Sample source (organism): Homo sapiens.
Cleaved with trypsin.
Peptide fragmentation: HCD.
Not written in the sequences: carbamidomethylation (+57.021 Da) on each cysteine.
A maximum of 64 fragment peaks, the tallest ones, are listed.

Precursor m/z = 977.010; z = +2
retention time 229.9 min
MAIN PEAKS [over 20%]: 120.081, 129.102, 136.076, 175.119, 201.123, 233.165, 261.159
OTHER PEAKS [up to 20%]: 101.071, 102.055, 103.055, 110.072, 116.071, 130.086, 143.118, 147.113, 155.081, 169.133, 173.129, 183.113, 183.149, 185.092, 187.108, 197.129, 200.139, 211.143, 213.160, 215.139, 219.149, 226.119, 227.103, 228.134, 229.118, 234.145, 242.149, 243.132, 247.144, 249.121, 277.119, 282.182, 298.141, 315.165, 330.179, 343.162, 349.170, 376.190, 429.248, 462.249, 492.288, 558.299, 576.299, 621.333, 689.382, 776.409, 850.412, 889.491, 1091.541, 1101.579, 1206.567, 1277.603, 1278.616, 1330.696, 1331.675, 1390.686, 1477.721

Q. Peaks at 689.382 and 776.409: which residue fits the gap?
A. The gap comes to 87.027. The residue that fits is serine (S), residue mass 87.032.

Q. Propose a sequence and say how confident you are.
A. FIVSIDLM(ox)ELSLNLDSK [0.90]

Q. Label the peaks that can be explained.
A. 147.11 y1 +K | 234.15 y2 +S | 349.17 y3 +D | 462.25 y4 +L | 576.30 y5 +N | 689.38 y6 +L | 776.41 y7 +S | 889.49 y8 +L | 261.16 b2 +FI | 129.10 y1-H2O | 130.09 y1-NH3 | 558.30 y5-H2O | 1101.58 y10-CH4SO | 429.25 b4-H2O | 233.17 a2 | 315.17 int SLN | 343.16 int NLD | 102.06 E immonium | 120.08 F immonium